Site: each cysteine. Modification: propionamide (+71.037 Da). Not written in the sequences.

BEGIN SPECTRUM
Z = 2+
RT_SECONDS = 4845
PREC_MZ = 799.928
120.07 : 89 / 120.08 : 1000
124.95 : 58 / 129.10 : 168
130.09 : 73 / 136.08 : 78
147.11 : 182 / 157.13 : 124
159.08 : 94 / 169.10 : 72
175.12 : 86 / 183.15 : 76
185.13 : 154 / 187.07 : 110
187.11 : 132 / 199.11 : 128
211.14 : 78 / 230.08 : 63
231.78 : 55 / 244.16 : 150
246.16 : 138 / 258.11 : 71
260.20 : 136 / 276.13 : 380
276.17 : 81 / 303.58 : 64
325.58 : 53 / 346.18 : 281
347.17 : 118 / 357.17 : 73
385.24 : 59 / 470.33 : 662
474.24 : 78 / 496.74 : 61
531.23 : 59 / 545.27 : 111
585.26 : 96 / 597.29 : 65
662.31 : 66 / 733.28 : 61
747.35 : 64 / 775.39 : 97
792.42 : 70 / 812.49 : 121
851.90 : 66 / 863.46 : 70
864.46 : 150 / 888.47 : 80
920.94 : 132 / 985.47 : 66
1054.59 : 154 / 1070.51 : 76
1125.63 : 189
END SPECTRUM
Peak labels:
ion	m/z
y1+ +K	147.11
y2+ +L	260.20
y4+ +PI	470.33
y7+ +DNL	812.49
y9+ +NQ	1054.59
y10+ +A	1125.63
b2+ +(fo)-AV	199.11
b3+ +F	346.18
b4+ +Q	474.24
b5+ +A	545.27
y1-H2O+	129.10
y1-NH3+	130.09
int. LP-CO	183.15
int. LP	211.14
int. DN	230.08
int. FQ	276.13
int. FQA	347.17
immonium F	120.08
Candidates, best first: {"(fo)-AVFQANQDNLPILK": 0.85, "anything else": 0.15}
Elemental formula: C72H115N19O22
Calculated mass: 1597.8464 Da
Matched intensity: 57%
Backbone bonds with an ion: 8 of 13
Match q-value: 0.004
Protein: Sodium/potassium-transporting ATPase subunit alpha-1 (ATP1A1, Q08DA1)
Species: Bos taurus
Neutral mass: 1597.841 Da

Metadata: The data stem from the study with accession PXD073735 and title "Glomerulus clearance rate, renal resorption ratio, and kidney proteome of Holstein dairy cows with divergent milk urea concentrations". Sample organism: Bos taurus. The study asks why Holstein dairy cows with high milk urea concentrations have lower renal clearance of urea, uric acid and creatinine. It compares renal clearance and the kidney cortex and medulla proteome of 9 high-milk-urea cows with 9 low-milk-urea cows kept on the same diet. Sample details: strain: German Holstein; material: kidney cortex and medulla; medium: total mixed ration, 15% crude protein. Proteins were subjected to digestion with trypsin. Instrument used: Q Exactive HF.